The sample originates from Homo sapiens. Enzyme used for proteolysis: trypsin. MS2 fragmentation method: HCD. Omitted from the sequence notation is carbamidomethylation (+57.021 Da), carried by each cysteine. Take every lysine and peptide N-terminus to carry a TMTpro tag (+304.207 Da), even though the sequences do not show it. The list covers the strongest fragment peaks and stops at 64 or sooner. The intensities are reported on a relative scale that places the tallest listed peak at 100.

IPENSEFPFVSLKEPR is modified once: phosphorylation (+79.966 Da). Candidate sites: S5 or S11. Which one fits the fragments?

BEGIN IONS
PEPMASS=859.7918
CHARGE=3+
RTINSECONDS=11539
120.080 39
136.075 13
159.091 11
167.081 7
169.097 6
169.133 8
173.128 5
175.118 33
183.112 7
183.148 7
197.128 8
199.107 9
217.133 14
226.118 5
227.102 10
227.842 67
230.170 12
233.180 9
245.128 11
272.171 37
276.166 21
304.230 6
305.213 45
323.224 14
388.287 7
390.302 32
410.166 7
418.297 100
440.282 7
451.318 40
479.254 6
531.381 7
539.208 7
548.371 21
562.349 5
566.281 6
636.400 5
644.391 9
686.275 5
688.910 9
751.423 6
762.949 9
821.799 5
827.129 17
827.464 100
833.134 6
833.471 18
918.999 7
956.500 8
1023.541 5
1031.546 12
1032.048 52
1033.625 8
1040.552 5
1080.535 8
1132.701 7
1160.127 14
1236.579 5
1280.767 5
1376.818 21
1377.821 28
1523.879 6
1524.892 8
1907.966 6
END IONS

Putting the modification on S5 matches y9++ at 688.910, y6 at 1033.625 and y9 at 1376.818; putting it on S11 does not. Position of the modification: S5. Written out: IPENS[+79.9663]EFPFVSLKEPR.

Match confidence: 99%
What each peak is: b1 at 418.297, tag ion at 305.213, imm. F at 120.080, y2 at 272.171, y1 at 175.118, a1 at 390.302, y9 iso1 at 1377.821, y9 at 1376.818, parent-H3PO4+++ at 827.129, internal-FP-CO at 217.133, y15-H3PO4++ at 1031.546, internal-FP at 245.128, internal-PE at 227.102, y9++ at 688.910, b3 at 644.391, internal-PE-CO at 199.107, y10 iso1 at 1524.892, b6-H3PO4 at 956.500, y15++ at 1080.535, y6 at 1033.625, y7 at 1132.701, y10 at 1523.879, internal-KE at 562.349